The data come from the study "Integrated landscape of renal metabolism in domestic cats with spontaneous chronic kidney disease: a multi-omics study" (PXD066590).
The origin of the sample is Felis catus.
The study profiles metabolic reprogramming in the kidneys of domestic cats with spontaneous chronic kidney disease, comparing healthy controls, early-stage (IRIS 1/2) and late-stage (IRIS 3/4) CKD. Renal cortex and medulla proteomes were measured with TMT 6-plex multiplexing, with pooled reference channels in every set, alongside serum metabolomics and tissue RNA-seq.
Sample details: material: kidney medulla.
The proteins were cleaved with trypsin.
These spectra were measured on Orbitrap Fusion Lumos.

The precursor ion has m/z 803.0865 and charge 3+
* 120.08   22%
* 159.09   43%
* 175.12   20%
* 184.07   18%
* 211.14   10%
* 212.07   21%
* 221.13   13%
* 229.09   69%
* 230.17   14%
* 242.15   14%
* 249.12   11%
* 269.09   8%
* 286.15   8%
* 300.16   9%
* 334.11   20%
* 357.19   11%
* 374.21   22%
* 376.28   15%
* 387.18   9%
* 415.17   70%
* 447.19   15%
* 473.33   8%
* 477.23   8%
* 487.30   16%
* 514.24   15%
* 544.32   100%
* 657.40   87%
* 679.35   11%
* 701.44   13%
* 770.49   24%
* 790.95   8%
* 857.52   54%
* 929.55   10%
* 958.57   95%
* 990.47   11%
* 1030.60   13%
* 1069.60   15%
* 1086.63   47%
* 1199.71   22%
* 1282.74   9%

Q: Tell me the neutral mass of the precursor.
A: 2406.238 Da = 3 × (m/z − 1.00728).

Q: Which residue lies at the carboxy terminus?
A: R (arginine).

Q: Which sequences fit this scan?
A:
#1 NNWVTFLDAM(ox)LQTSILGLAQR (99%)

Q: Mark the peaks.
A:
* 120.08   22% F immonium
* 159.09   43% W immonium
* 175.12   20% y1
* 184.07   18% unknown
* 211.14   10% unknown
* 212.07   21% b2-NH3
* 221.13   13% internal TF-CO
* 229.09   69% b2
* 230.17   14% unknown
* 242.15   14% internal LQ
* 249.12   11% internal TF
* 269.09   8% unknown
* 286.15   8% y2-NH3
* 300.16   9% internal LDA
* 334.11   20% internal DAM(ox)
* 357.19   11% y3-NH3
* 374.21   22% y3
* 376.28   15% unknown
* 387.18   9% a3
* 415.17   70% b3
* 447.19   15% internal LDAM(ox)
* 473.33   8% unknown
* 477.23   8% internal TFLD
* 487.30   16% y4
* 514.24   15% b4
* 544.32   100% y5
* 657.40   87% y6
* 679.35   11% unknown
* 701.44   13% unknown
* 770.49   24% y7
* 790.95   8% unknown
* 857.52   54% y8
* 929.55   10% unknown
* 958.57   95% y9
* 990.47   11% b8
* 1030.60   13% unknown
* 1069.60   15% y10-NH3
* 1086.63   47% y10
* 1199.71   22% y11
* 1282.74   9% y12-CH4SO

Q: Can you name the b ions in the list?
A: b2, b3, b4 and b8.